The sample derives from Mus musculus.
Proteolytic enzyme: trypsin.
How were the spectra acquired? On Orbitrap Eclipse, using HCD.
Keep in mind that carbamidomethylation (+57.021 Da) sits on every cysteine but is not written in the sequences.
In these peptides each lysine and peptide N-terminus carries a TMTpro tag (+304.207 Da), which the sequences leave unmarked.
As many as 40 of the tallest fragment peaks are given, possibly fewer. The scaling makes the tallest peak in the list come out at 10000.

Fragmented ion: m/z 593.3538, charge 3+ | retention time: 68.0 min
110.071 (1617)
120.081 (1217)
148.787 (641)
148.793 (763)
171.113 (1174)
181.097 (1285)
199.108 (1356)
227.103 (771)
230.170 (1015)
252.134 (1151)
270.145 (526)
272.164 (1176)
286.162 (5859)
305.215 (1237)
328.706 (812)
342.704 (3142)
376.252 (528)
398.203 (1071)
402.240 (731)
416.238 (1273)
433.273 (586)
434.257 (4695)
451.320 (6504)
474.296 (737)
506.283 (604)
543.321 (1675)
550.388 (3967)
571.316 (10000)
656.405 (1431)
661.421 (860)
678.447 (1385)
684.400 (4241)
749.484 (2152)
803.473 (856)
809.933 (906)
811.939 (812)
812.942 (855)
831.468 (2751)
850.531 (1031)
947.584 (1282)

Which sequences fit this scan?
EHLFPTAQVK
Assignment confidence: 99%
Other candidates: nothing close

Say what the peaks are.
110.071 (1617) imm H
120.081 (1217) imm F
148.787 (641) ?
148.793 (763) ?
171.113 (1174) int. PT-28
181.097 (1285) int. PT-18
199.108 (1356) int. PT
227.103 (771) ?
230.170 (1015) ?
252.134 (1151) int. PTA-18
270.145 (526) int. PTA
272.164 (1176) ?
286.162 (5859) b2(2+)
305.215 (1237) intact tag
328.706 (812) ?
342.704 (3142) b3(2+)
376.252 (528) ?
398.203 (1071) int. PTAQ
402.240 (731) ?
416.238 (1273) b4(2+)
433.273 (586) ?
434.257 (4695) b1
451.320 (6504) y1
474.296 (737) y6(2+)
506.283 (604) b6-18(2+)
543.321 (1675) a2
550.388 (3967) y2
571.316 (10000) b2
656.405 (1431) a3
661.421 (860) y3-17
678.447 (1385) y3
684.400 (4241) b3
749.484 (2152) y4
803.473 (856) a4
809.933 (906) ?
811.939 (812) ?
812.942 (855) ?
831.468 (2751) b4
850.531 (1031) y5
947.584 (1282) y6

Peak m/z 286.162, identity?
The peak at m/z 286.162 comes from b2(2+), that is, the first 2 residues (EH), charge 2+.

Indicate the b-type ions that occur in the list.
b1, b2, b3 and b4.